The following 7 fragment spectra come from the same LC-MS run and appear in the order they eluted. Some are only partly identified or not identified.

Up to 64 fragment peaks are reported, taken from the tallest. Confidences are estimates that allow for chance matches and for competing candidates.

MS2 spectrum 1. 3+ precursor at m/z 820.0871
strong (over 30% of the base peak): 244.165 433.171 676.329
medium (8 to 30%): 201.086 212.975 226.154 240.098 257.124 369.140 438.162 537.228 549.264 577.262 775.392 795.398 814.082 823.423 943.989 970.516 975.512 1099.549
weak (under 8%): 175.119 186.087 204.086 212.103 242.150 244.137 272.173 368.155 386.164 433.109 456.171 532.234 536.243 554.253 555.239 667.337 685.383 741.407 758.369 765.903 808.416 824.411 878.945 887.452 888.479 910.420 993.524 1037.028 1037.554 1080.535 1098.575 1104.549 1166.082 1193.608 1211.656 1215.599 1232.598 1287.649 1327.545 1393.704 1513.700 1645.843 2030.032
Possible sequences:
* QGAESVLQN[+0.9840]GLKQESLVPGYDPK [0.98]
Calculated mass: 2457.2387 Da
Precursor error: +0.3 ppm
Cleavages seen: 15 of 22
Peak assignments:
* 244.17 = y2
* 676.33 = y6
* 775.39 = y7
* 888.48 = y8
* 975.51 = y9
* 1104.55 = y10
* 1232.60 = y11
* 765.90 = y14 2+
* 1645.84 = y15
* 823.42 = y15 2+
* 887.45 = y16 2+
* 943.99 = y17 2+
* 993.52 = y18 2+
* 1037.03 = y19 2+
* 186.09 = b2
* 257.12 = b3
* 386.16 = b4
* 226.15 = y2-H2O
* 758.37 = y7-NH3
* 1215.60 = y11-NH3
* 878.95 = y16-NH3 2+
* 240.10 = b3-NH3
* 368.16 = b4-H2O
* 369.14 = b4-NH3
* 456.17 = b5-NH3
* 554.25 = b6-H2O
* 555.24 = b6-NH3
* 667.34 = b7-H2O
* 795.40 = b8-H2O
* 910.42 = b9-H2O
* 1080.54 = b11-H2O
* 1099.55 = b21-NH3 2+
* 814.08 = precursor-H2O 3+
* 201.09 = AE internal
* 242.15 = LQ internal
* 433.17 = PGYD internal

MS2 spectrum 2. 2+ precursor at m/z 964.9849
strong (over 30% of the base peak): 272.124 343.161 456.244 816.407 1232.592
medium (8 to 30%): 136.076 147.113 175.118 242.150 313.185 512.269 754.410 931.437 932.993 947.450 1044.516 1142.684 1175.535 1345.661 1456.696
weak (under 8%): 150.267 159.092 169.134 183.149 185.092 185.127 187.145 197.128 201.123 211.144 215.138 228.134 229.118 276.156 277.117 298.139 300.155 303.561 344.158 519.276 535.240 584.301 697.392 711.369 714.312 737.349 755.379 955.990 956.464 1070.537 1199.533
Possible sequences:
* [+43.0058]-DLAIQLGMLDPAEKDEK [0.85]
Calculated mass: 1927.9561 Da
Precursor error: -0.4 ppm
Cleavages seen: 12 of 16
Peak assignments:
* 147.11 = y1
* 276.16 = y2
* 519.28 = y4
* 816.41 = y7
* 931.44 = y8
* 1044.52 = y9
* 1232.59 = y11
* 1345.66 = y12
* 272.12 = b2
* 343.16 = b3
* 456.24 = b4
* 584.30 = b5
* 697.39 = b6
* 754.41 = b7
* 1456.70 = y13-NH3
* 955.99 = precursor-H2O 2+
* 956.46 = precursor-NH3 2+
* 185.13 = LA internal
* 201.12 = LD-CO internal
* 229.12 = LD internal
* 242.15 = IQ internal
* 298.14 = PAE internal
* 313.19 = AIQ internal

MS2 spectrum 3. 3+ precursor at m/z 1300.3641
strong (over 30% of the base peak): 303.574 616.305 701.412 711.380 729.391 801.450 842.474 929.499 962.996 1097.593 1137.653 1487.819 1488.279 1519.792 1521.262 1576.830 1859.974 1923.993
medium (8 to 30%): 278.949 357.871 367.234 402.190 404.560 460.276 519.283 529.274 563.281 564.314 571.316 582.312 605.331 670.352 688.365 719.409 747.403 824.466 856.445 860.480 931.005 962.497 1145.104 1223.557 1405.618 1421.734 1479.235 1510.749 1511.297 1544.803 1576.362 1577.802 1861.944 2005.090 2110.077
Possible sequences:
* ALGTGFSIIPVGGTYLIQSVPAELNM[+15.9949]DHTVVLQLAEK at M+1 [0.60]
Peak assignments:
* 460.28 = y4
* 701.41 = y6
* 1137.65 = y10
* 1923.99 = y17
* 962.50 = y17 2+
* 2110.08 = y19
* 1421.73 = y26 2+
* 1519.79 = y28 2+
* 1576.36 = y29 2+
* 747.40 = b8
* 860.48 = b9
* 571.32 = y5-NH3
* 1859.97 = y17-CH4SO
* 1511.30 = y28-NH3 2+
* 529.27 = b6-H2O
* 616.31 = b7-H2O
* 729.39 = b8-H2O
* 842.47 = b9-H2O
* 719.41 = a8
* 367.23 = IPVG internal
* 963.00 = y17 2+ M+1

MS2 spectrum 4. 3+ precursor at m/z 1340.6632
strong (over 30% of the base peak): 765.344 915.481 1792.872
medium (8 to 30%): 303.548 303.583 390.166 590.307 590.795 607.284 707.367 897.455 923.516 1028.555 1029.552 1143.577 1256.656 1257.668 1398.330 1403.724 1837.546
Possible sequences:
* TSLAGLEIGVLVN[+0.9840]NVGM[+15.9949]SYEYPEYFLDIPDLDNTIK [0.20]
* TSLAGLEIGVLVNN[+0.9840]VGM[+15.9949]SYEYPEYFLDIPDLDNTIK [0.20]
* TSLAGLEIGVLVNNVGM[+15.9949]SYEYPEYFLDIPDLDNTIK at M+1 [0.20]
Peak assignments for the leading candidate:
* 590.31 = y5
* 1028.56 = y9
* 1143.58 = y10
* 1256.66 = y11
* 1403.72 = y12
* 1792.87 = y15
* 897.46 = y8-H2O
* 923.52 = b10-H2O
* 1029.55 = y9 M+1
* 1257.67 = y11 M+1

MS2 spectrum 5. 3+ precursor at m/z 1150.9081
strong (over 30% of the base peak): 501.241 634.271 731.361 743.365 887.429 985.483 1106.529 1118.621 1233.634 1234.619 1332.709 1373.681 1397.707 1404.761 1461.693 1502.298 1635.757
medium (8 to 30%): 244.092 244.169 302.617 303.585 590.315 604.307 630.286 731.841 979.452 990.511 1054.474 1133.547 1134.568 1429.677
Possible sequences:
* FILDQITEGQLDWAALSSPFDIM[+15.9949]VLEGPDGR at M+1 [0.60]
Peak assignments:
* 501.24 = y5
* 630.29 = y6
* 743.37 = y7
* 1461.69 = y13
* 731.36 = y13 2+
* 1635.76 = y15
* 1373.68 = b12
* 1397.71 = y13-CH4SO

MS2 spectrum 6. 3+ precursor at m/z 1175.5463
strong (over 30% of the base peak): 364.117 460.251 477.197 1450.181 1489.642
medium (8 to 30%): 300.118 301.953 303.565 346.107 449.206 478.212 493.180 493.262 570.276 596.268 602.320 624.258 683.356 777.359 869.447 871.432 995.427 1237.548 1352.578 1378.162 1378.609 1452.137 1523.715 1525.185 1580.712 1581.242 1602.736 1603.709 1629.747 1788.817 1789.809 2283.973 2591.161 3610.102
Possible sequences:
* M[+15.9949]SEIFPLTEELWLEWLHDEISMAMDGLDR at M+2 [0.90]
Calculated mass: 3521.6193 Da
Cleavages seen: 11 of 28
Peak assignments:
* 460.25 = y4
* 777.36 = y7
* 995.43 = y9
* 1237.55 = y11
* 1352.58 = y12
* 1489.64 = y13
* 1602.74 = y14
* 1788.82 = y15
* 1450.18 = y24 2+
* 1523.72 = y25 2+
* 364.12 = b3
* 477.20 = b4
* 624.26 = b5
* 300.12 = b3-CH4SO
* 346.11 = b3-H2O
* 449.21 = a4
* 570.28 = PLTEE internal
* 683.36 = PLTEEL internal
* 1789.81 = y15 M+1

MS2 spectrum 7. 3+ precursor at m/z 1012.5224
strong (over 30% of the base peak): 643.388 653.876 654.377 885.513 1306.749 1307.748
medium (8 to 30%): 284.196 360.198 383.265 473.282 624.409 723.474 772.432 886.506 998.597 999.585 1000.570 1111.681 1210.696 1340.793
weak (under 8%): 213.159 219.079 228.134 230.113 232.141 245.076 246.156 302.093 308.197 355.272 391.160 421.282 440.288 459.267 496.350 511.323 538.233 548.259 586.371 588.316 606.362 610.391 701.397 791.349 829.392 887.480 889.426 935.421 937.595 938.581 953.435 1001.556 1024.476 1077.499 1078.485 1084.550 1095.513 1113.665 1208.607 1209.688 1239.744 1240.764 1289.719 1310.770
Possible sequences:
* M[+15.9949]ATAFNTTVAALEDELTQLILEGLINAR at M+1 [0.90]
Calculated mass: 3033.5693 Da
Cleavages seen: 18 of 27
Peak assignments:
* 246.16 = y2
* 360.20 = y3
* 473.28 = y4
* 586.37 = y5
* 643.39 = y6
* 772.43 = y7
* 885.51 = y8
* 998.60 = y9
* 1111.68 = y10
* 1239.74 = y11
* 1340.79 = y12
* 219.08 = b2
* 391.16 = b4
* 538.23 = b5
* 953.44 = b9
* 1024.48 = b10
* 1095.51 = b11
* 1208.61 = b12
* 935.42 = b9-H2O
* 1077.50 = b11-H2O
* 1078.49 = b11-NH3
* 284.20 = GLI internal

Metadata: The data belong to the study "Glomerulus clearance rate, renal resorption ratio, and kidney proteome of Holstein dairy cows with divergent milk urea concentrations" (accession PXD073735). Sample organism: Bos taurus. The sample: strain: German Holstein; material: kidney cortex and medulla; medium: total mixed ration, 15% crude protein. Digestion was done with trypsin. MS/MS acquired on Q Exactive HF.